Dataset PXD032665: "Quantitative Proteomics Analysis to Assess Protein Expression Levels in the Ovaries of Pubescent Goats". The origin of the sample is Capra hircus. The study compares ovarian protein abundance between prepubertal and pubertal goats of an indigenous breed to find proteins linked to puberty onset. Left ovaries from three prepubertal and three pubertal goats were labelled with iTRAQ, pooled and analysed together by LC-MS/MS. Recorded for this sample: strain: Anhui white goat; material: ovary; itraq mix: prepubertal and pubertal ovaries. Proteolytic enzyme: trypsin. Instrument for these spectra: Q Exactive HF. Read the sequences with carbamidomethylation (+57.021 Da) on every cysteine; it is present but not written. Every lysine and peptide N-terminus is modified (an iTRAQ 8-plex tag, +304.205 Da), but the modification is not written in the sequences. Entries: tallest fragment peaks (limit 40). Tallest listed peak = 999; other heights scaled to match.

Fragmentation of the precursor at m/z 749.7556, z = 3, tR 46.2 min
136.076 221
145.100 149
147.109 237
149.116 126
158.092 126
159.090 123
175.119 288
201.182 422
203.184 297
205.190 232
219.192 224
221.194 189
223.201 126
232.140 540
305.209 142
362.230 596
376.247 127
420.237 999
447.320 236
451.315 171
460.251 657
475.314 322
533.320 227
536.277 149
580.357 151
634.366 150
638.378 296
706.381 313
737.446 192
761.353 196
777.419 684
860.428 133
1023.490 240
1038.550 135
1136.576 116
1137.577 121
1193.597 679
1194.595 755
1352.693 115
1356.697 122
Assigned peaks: b5 = 777.419; b4 = 706.381; y1 = 451.315; y2 = 580.357; b2 = 536.277; whole tag = 305.209; b1 = 376.247
First choice: ACIGAPPVGGLEQLEK
ID confidence: 90%
Molecular formula: C85[13C]14H167N25[15N]2O29S
Theoretical neutral mass: 2246.2554 Da
Intensity explained: 15%
Cleavages seen: 6 of 15
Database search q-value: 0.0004
Apparently also in the isolation window: GIYVWDVEGR/2 at m/z 749.40, with y1 = 175.119; y2 = 232.140; y4 = 460.251; b2 = 475.314; b3 = 638.378; b4 = 737.446; y6 = 761.353; y8 = 1023.490; b6 = 1038.550